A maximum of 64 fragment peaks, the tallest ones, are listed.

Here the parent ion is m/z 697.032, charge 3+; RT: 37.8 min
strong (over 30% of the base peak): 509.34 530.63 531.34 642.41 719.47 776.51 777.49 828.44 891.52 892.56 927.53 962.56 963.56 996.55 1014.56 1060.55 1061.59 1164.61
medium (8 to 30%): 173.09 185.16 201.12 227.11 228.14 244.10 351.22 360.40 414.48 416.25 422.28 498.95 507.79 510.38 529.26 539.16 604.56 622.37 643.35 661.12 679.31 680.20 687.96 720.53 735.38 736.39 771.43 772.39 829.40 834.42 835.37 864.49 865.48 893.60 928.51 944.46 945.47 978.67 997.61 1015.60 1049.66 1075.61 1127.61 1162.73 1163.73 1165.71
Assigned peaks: 244.10 b2, 351.22 y3, 360.40 y7++, 416.25 b4, 422.28 y4, 498.95 b10-H2O++, 507.79 b10++, 509.34 y5, 510.38 y5 M+1, 529.26 b5, 622.37 y6, 642.41 b6, 719.47 y7, 720.53 y7 M+1, 771.43 b7, 772.39 b7 M+1, 776.51 y8, 777.49 y8 M+1, 828.44 b8, 829.40 b8 M+1, 834.42 b17++, 891.52 y9, 892.56 y9 M+1, 927.53 b9, 928.51 b9 M+1, 962.56 y10, 963.56 y10 M+1, 996.55 b10-H2O, 997.61 b10-H2O M+1, 1014.56 b10, 1015.60 b10 M+1, 1075.61 y11, 1127.61 b11, 1162.73 y12, 1163.73 y12 M+1
Interpretation: KN[Deamidated]GDLIEGVSLADGPISAGFK
Confidence: very strong, 99%
Formula: C92H149N23O32
Monoisotopic mass: 2088.0739 Da

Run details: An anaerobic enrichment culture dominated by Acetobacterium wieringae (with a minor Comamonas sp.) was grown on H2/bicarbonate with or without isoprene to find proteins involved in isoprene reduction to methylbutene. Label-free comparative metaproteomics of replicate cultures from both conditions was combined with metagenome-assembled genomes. Recorded for this sample: organism: enrichment culture (Acetobacterium wieringae and Comamonas sp.); material: cells; medium: H2/bicarbonate minimal medium; treatment: no isoprene; time: 10 days. Digested with trypsin. Peptides were fragmented with HCD and the spectra were recorded on Orbitrap Fusion Lumos. Fragment m/z values are accurate only to about 0.5.